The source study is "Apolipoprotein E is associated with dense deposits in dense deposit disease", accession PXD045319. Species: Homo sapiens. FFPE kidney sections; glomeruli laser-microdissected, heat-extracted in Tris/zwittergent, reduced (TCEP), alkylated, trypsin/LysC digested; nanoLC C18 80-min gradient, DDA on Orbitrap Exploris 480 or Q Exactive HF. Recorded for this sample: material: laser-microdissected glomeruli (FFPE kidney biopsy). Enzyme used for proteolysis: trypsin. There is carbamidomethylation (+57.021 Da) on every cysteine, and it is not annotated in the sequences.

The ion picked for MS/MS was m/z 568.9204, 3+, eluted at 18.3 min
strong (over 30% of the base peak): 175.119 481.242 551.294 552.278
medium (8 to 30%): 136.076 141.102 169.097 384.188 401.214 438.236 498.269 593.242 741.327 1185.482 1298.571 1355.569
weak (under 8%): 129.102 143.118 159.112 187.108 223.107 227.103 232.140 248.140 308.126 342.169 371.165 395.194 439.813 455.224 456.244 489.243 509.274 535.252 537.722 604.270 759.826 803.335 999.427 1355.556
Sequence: no confident match
Measured neutral mass: 1703.739 Da